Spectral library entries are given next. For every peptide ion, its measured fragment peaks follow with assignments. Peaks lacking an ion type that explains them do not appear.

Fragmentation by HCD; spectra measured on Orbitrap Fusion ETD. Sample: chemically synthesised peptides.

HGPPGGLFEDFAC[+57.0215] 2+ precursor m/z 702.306
102.054 14 = immonium E, 110.071 20 = immonium H, 120.081 342 = immonium F, 133.042 95 = immonium C(cam), 179.048 1000 = y1,
250.085 421 = y2, 277.117 27 = int(FE), 392.143 75 = int(FED), 397.155 26 = y3, 446.720 28 = b9^2,
503.226 28 = b6, 504.233 549 = b10^2, 577.764 82 = b11^2, 613.281 32 = b12^2, 616.317 164 = b7,
763.391 156 = b8, 892.431 109 = b9, 989.445 81 = b10-H2O, 1007.453 446 = b10, 1126.526 40 = a11,
1136.523 35 = b11-H2O, 1154.520 354 = b11, 1197.567 32 = a12, 1207.559 29 = b12-H2O, 1225.565 435 = b12
Assignment confidence: 0.99

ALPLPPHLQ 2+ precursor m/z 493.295
110.071 22 = immonium H, 147.076 35 = y1, 157.133 175 = a2, 183.149 321 = int(LP-CO), 185.128 60 = b2,
211.144 211 = int(LP), 251.149 20 = int(HL), 260.160 22 = y2, 282.181 31 = b3, 296.166 106 = y5^2,
332.170 14 = int(PPH), 392.720 14 = y7-NH3^2, 397.218 59 = y3, 401.234 236 = y7^2, 445.255 38 = int(LPPH),
542.310 21 = int(PLPPH), 574.296 21 = y5-NH3, 591.324 1000 = y5, 655.391 36 = int(PLPPHL), 704.406 44 = y6,
801.460 132 = y7
Assignment confidence: 0.99

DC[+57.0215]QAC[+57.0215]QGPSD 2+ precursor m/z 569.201
185.091 257 = int(PS), 276.064 368 = b2, 289.094 234 = int(C[+57.0215]Q), 318.130 1000 = y3, 375.150 936 = y4,
404.121 412 = b3, 475.161 458 = b4, 820.278 446 = b7
Assignment confidence: 0.99

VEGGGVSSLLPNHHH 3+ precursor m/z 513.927
102.055 65 = immonium E, 110.071 84 = immonium H, 156.077 181 = y1, 201.123 645 = a2, 229.117 429 = b2,
275.123 47 = y2-H2O, 321.150 69 = y5^2, 486.219 77 = int(PNHH), 521.266 72 = y9^2, 624.265 53 = y5-NH3,
641.290 1000 = y5, 656.331 713 = y13^2, 711.852 209 = y14-H2O^2, 720.851 95 = y14^2, 754.380 314 = y6,
867.454 90 = y7, 1041.518 259 = y9
Assignment confidence: 0.99